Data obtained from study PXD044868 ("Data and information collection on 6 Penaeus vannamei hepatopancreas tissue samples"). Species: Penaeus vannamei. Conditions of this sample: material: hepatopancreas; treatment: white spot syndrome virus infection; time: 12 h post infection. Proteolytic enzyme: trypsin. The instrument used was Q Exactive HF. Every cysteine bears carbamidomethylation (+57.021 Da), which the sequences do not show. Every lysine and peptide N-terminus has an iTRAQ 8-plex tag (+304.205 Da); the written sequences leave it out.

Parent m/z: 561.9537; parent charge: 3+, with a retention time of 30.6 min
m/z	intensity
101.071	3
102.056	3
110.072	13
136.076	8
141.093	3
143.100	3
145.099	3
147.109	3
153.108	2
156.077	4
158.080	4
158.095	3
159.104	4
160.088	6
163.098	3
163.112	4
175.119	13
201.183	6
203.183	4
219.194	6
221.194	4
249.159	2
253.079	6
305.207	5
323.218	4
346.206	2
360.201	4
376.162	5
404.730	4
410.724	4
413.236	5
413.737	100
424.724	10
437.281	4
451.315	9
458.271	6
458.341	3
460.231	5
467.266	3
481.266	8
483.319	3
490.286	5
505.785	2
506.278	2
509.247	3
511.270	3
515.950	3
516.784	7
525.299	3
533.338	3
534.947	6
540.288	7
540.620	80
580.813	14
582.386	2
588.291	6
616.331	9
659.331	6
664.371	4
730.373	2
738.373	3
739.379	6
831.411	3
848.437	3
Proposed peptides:
* REEELAQAM(+15.99)MR [low, 55%]
* REEELAQAMM(+15.99)R [low, 45%]
Same sequence; the site is what is uncertain.
Taxon: Penaeus vannamei
Marked peaks (top candidate): {"101.071": "immonium Q", "102.056": "immonium E", "175.119": "y1", "360.201": "b3++", "424.724": "b4++", "460.231": "y4-CH4SO", "481.266": "b5++", "516.784": "b6++", "540.620": "prec-CH4SO+++", "580.813": "b7++", "588.291": "y5-CH4SO", "616.331": "b8++", "659.331": "y6-CH4SO", "831.411": "b4-NH3", "848.437": "b4"}